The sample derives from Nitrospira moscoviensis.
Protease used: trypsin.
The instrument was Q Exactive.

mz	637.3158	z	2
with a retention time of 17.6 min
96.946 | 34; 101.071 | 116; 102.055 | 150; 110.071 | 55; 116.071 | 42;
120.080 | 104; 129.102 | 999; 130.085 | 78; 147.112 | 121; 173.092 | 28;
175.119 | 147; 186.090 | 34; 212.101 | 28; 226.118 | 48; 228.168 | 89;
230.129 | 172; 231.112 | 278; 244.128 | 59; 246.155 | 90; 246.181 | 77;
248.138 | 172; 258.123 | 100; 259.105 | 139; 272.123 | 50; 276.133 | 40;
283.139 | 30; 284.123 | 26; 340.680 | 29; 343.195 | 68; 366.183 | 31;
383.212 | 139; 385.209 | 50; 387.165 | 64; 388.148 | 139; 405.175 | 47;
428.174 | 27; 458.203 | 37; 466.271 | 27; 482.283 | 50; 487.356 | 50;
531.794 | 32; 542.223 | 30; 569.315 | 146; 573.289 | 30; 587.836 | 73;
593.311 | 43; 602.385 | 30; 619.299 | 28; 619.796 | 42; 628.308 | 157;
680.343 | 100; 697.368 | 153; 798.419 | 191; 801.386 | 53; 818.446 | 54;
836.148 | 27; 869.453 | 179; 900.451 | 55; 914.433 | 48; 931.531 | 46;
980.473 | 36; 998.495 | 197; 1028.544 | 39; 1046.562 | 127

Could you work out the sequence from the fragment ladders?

The uncharged mass of the precursor at m/z 637.3158 (2+) is 1272.617 Da.

y series, read from the C-terminus, starting from water plus a proton (19.018):
y1 175.119: +156.101 = R
y2 246.155: +71.036 = A
y3 383.212: +137.057 = H
y4 482.283: +99.071 = V
y5 569.315: +87.032 = S
y6 697.368: +128.053 = Q
y7 798.419: +101.051 = T
y8 869.453: +71.034 = A
y9 998.495: +129.042 = E
Last y ion to whole peptide (MH+): 275.13 = maybe F + Q, or K + M(+15.99); order not shown

Reading from the N-terminal end, the b series starts at a proton (1.007):
b2 276.133: +275.126 = maybe F + Q, or K + M(+15.99); order not shown
b3 405.175: +129.042 = E

Sequence with mass gaps: [gap 275.126]EATQSVHAR.

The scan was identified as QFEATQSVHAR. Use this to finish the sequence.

- QF: calculated 275.127, observed 275.126
The peptide's calculated mass is 1272.621 Da.

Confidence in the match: very high
Peak assignments: a1 (101.071), E immonium (102.055), H immonium (110.071), F immonium (120.080), AT internal (173.092), y1 (175.119), y2 (246.155), a2 (248.138), b2-H2O (258.123), b2-NH3 (259.105), b2 (276.133), y6-NH3^2+ (340.680), y3-NH3 (366.183), y3 (383.212), b3-H2O (387.165), b3-NH3 (388.148), b3 (405.175), b4-H2O (458.203), y4 (482.283), y5 (569.315), y10^2+ (573.289), precursor-H2O^2+ (628.308), y6-NH3 (680.343), y6 (697.368), y7 (798.419), y8 (869.453), y9-H2O (980.473), y9 (998.495)
Looks chimeric with: VKDLSEDKIVK, charge 2, m/z 637.37; its peaks: y1 (147.112), b2 (228.168), y2 (246.181), b3 (343.195), y4 (487.356), y5 (602.385), y9 (1046.562)